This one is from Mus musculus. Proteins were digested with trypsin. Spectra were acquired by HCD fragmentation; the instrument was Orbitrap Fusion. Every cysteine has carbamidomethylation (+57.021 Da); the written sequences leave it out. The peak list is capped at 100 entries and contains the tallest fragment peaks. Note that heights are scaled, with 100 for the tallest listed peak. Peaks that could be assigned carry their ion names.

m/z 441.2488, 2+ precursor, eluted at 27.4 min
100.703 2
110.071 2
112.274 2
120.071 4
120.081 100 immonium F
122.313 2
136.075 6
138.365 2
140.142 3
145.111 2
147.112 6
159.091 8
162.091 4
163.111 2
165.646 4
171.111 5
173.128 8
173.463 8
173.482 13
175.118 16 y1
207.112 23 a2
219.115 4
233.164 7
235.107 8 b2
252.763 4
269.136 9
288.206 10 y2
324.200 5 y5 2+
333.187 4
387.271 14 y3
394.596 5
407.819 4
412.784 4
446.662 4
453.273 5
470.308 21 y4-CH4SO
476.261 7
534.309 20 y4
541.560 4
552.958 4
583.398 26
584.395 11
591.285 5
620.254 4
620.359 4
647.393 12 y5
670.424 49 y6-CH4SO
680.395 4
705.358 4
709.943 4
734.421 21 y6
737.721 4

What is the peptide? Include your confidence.
FSLM(ox)VLR (99%)

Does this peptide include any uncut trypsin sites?
There are none.

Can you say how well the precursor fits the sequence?
Compared with the calculated m/z (441.2493), the error amounts to -1.1 ppm.